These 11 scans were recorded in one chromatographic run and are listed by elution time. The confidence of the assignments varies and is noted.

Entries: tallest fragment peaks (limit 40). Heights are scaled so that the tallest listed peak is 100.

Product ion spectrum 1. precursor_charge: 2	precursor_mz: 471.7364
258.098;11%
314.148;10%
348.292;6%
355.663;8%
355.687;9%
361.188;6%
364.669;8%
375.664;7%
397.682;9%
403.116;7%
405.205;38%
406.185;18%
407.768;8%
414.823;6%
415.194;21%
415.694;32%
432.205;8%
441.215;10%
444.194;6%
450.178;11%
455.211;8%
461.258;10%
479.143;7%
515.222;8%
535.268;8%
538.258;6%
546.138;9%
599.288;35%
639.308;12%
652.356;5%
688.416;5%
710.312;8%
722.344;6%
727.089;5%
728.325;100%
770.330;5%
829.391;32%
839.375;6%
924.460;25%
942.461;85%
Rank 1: LTEH[+57.0215]TER (75%); none of these (25%)
Ion assignments: 355.66 -> y5-H2O++ | 364.67 -> y5++ | 405.21 -> y3+ | 406.19 -> y6-H2O++ | 415.19 -> y6++ | 538.26 -> b4+ | 599.29 -> y4+ | 639.31 -> b5+ | 710.31 -> y5-H2O+ | 728.33 -> y5+ | 829.39 -> y6+ | 942.46 -> precursor+

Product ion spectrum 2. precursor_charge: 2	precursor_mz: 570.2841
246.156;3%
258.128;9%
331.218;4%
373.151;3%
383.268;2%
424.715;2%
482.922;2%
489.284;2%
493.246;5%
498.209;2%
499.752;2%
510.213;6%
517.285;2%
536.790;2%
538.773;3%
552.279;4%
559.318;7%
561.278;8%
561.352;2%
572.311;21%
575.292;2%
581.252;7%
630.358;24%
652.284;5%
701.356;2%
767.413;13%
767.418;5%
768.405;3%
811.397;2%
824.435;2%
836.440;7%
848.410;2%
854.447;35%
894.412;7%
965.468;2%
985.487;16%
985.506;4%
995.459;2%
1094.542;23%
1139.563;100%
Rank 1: [+57.0215]-PMSHAALEAR (75%); none of these (25%)
Ion assignments: 246.16 -> y2+ | 258.13 -> a2+ | 373.15 -> b3+ | 493.25 -> y9++ | 510.21 -> b4+ | 559.32 -> y5+ | 561.28 -> precursor-H2O++ | 581.25 -> b5+ | 630.36 -> y6+ | 652.28 -> b6+ | 767.42 -> y7+ | 836.44 -> y8-H2O+ | 854.45 -> y8+ | 894.41 -> b8+ | 985.49 -> y9+ | 1139.56 -> precursor+

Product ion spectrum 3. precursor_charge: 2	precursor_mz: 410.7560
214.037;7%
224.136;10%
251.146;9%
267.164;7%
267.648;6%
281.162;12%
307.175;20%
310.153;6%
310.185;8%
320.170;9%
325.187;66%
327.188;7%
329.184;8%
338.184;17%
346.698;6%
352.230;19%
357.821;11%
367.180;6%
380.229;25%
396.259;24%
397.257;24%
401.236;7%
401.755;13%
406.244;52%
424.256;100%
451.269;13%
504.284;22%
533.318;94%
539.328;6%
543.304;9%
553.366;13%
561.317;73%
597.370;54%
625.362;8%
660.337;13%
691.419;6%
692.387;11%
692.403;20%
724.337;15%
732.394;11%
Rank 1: not identified

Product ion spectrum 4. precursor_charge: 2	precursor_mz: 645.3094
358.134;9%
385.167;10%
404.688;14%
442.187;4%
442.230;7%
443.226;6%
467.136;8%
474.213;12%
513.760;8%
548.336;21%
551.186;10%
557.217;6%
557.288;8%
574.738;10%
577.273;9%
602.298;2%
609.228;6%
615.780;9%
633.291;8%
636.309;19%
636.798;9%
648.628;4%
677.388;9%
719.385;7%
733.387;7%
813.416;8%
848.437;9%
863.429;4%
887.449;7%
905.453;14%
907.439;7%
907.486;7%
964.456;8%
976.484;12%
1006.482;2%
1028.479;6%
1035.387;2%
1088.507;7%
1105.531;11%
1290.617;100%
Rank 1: SPEAGDGGAPLYR (85%); none of these (15%)
PTMs: none; Monoisotopic mass: 1288.6048 Da; Bonds covered: 5 of 12; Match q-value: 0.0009; Order taken from the database: S1-P2, G7-R13
Ion assignments: 385.17 -> b4+ | 442.19 -> b5+ | 557.22 -> b6+ | 636.31 -> precursor-H2O++ | 636.80 -> precursor-NH3++ | 733.39 -> y7+ | 848.44 -> y8+ | 887.45 -> y9-H2O+ | 905.45 -> y9+ | 976.48 -> y10+ | 1088.51 -> y11-NH3+ | 1105.53 -> y11+

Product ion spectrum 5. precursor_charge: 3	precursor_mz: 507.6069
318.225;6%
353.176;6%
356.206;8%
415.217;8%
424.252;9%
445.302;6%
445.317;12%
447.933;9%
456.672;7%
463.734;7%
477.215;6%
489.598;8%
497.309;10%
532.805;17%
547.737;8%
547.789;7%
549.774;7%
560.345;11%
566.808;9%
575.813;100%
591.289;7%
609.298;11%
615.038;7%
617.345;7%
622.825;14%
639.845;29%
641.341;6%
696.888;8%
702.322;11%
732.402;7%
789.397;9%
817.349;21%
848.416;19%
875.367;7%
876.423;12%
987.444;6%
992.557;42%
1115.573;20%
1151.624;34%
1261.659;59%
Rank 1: ELQSAFERN[+0.9840]GLKK (90%)
PTMs: deamidation on N9; Monoisotopic mass: 1519.7995 Da; Bonds covered: 5 of 12; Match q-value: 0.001; Order taken from the database: E1-L2, S4-A5, F6-R8, G10-K13
Ion assignments: 353.18 -> b3-H2O+ | 445.32 -> y4+ | 560.35 -> y5+ | 566.81 -> y10-H2O++ | 575.81 -> y10++ | 639.85 -> y11++ | 992.56 -> y8+ | 1261.66 -> y11-NH3+

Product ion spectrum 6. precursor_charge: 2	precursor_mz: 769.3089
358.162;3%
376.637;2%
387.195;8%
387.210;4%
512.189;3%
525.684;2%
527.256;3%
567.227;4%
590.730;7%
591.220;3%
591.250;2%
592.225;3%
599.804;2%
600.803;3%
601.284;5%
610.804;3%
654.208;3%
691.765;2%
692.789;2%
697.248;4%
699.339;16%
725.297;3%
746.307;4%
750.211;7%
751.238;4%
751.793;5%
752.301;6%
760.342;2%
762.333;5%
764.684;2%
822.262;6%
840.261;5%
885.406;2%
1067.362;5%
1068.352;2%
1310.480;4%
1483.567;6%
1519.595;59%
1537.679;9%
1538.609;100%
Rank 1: EVEIEDAPGSAPDR and an iron(III) ion in place of three protons (+52.911 Da), position not fixed by the fragments (40%); none of these (60%)
Ion assignments: 358.16 -> b3+ | 387.20 -> y3+ | 527.26 -> y5-H2O+ | 590.73 -> y11++ | 699.34 -> y7+ | 750.21 -> b6-H2O+ | 885.41 -> y9+ | 1067.36 -> y10+

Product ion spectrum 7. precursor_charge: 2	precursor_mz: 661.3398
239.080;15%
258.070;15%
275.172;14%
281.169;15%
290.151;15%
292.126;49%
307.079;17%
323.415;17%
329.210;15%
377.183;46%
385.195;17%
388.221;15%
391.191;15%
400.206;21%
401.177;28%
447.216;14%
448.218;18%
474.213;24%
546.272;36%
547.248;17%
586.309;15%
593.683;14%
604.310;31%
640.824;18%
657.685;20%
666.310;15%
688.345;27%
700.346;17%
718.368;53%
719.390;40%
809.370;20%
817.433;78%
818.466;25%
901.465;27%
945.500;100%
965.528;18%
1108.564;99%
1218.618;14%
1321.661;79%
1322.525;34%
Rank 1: NVYQVTAVDGAGK (99%)
PTMs: none; Monoisotopic mass: 1320.6674 Da; Bonds covered: 6 of 12; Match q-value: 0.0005; Order taken from the database: N1-V2, T6-V8, D9-G10, A11-K13
Ion assignments: 275.17 -> y3+ | 377.18 -> b3+ | 447.22 -> y5+ | 546.27 -> y11-NH3++ | 604.31 -> b5+ | 718.37 -> y8+ | 817.43 -> y9+ | 945.50 -> y10+ | 1108.56 -> y11+

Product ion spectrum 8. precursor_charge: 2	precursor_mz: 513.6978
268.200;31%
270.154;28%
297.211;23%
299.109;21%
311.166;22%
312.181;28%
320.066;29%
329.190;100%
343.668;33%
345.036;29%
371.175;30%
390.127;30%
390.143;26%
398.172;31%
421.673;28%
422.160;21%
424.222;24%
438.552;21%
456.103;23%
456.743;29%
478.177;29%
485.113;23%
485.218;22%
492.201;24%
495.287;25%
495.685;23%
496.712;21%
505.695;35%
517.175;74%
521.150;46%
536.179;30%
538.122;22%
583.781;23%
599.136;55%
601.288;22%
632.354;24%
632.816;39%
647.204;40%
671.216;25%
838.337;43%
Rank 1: no reliable match

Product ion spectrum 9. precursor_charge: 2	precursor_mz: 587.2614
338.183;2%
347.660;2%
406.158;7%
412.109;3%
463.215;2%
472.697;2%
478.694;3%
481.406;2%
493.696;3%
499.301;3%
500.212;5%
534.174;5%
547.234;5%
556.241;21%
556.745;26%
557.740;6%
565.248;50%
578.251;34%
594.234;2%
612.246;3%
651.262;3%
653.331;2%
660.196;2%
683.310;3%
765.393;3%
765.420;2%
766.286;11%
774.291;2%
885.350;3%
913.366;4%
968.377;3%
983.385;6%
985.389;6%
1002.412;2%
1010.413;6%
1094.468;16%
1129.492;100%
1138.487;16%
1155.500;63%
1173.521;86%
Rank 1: QVQIATDFAK + an iron(III) ion in place of three protons (+52.911 Da) (site open) (40%); none of these (60%)
Ion assignments: 338.18 -> b3-H2O+ | 578.25 -> precursor-H2O++

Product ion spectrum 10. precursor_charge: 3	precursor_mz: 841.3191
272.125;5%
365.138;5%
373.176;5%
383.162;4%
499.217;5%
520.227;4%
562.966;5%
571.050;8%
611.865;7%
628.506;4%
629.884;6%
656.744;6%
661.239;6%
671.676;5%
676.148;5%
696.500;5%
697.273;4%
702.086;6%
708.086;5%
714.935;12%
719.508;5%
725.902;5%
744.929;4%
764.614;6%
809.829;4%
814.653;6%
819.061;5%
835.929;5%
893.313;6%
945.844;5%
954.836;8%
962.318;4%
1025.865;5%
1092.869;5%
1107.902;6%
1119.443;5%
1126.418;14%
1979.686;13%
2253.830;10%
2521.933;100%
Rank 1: AAEAEAAQDMAEGGAGSFEGDHYEA with a potassium ion in place of a proton (+37.956 Da); the site is not settled (40%); none of these (60%)
Ion assignments: 272.13 -> b3+ | 945.84 -> y18-H2O++ | 954.84 -> y18++ | 1025.87 -> y20++ | 1979.69 -> y19+ | 2521.93 -> precursor+

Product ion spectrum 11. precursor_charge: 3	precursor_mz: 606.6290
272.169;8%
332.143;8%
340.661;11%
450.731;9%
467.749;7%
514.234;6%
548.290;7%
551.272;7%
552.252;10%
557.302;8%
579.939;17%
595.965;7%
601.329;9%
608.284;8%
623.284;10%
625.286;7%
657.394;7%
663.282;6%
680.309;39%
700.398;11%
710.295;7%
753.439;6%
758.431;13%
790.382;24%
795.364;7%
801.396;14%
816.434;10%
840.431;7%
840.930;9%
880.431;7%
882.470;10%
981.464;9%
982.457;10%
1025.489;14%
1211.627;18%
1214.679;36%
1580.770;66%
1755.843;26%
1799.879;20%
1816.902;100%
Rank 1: HVGSNGAGLSVDVDTIPR, carrying an aluminium ion in place of three protons (+23.958 Da) at an undetermined site (40%); none of these (60%)
Ion assignments: 272.17 -> y2+ | 332.14 -> b8-NH3++ | 340.66 -> b8++ | 552.25 -> b6+ | 623.28 -> b7+ | 625.29 -> y5+ | 663.28 -> b8-NH3+ | 680.31 -> b8+ | 880.43 -> b10+ | 1025.49 -> y9+

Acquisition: Sample source (organism): Caulobacter vibrioides NA1000. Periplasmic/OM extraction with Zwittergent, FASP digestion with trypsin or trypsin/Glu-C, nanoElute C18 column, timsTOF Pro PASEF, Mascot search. Sample details: strain: NA1000; medium: PYE. Protein digestion was performed with trypsin. Source instrument: timsTOF Pro.